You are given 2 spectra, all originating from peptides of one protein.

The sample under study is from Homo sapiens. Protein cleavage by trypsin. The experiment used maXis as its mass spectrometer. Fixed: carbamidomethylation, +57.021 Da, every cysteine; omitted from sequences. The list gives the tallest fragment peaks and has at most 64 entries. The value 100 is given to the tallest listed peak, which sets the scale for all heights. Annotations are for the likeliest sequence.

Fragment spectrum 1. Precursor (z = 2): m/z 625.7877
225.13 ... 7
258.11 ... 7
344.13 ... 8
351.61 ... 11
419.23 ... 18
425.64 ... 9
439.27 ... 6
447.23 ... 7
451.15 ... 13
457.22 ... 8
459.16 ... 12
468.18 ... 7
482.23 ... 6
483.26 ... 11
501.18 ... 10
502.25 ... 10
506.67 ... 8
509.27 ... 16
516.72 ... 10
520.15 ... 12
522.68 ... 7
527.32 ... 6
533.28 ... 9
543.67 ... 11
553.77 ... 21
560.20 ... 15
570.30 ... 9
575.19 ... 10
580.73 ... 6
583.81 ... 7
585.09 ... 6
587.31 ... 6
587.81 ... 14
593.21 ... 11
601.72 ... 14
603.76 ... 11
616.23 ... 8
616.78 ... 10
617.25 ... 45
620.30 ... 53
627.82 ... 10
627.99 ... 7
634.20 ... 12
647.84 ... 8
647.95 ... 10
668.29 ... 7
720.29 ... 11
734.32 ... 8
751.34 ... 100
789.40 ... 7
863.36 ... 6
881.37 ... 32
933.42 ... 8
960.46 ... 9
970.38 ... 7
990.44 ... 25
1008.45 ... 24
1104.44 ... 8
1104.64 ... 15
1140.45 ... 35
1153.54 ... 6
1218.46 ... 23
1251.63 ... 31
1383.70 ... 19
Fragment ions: 225.13 is b2-H2O+, 419.23 is y4+, 482.23 is b4-H2O+, 616.78 is p-H2O++, 620.30 is y6+, 734.32 is y7-NH3+, 751.34 is y7+, 863.36 is y8-NH3+, 990.44 is y9-H2O+, 1008.45 is y9+
Likeliest peptide: ELQEMSNQGSK
Match probability: 99%

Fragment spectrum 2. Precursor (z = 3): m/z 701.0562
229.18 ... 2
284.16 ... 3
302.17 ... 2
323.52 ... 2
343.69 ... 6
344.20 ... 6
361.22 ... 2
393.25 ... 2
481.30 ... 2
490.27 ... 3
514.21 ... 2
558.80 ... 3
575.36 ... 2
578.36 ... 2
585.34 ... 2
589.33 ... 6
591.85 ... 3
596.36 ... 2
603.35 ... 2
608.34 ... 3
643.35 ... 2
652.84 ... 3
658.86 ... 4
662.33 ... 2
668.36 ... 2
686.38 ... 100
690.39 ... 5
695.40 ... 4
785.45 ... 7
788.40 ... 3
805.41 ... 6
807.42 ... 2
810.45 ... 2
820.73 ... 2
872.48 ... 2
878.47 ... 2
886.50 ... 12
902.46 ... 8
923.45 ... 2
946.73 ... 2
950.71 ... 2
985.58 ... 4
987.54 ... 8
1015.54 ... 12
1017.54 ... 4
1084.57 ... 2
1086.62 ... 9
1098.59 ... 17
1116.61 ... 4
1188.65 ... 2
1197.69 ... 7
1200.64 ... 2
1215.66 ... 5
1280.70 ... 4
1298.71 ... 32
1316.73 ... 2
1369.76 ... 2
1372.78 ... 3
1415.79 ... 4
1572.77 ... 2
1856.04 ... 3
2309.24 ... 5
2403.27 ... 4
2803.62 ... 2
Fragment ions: 284.16 is TVT-H2O internal, 302.17 is TVT internal, 343.69 is y6++, 361.22 is y3+, 490.27 is y4+, 558.80 is b10++, 575.36 is a5+, 585.34 is b5-H2O+, 589.33 is y5+, 603.35 is b5+, 608.34 is b11++, 658.86 is b12++, 668.36 is y6-H2O+, 686.38 is y6+, 690.39 is b6+, 785.45 is y7+, 805.41 is b7+, 807.42 is y15++, 886.50 is y8+, 902.46 is b8+, 985.58 is y9+, 1015.54 is b9+, 1086.62 is y10+, 1098.59 is b10-H2O+, 1116.61 is b10+, 1215.66 is b11+, 1298.71 is b12-H2O+, 1316.73 is b12+, 1415.79 is b13+
Likeliest peptide: VKLFDSDPITVTVPVEVSR
Match probability: 99%

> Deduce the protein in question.
Clusterin (CLU, P10909).

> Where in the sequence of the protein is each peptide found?
ELQEMSNQGSK (30-40), VKLFDSDPITVTVPVEVSR (407-425).

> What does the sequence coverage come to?
The peptides cover 30 of the 449 residues, i.e. 7%.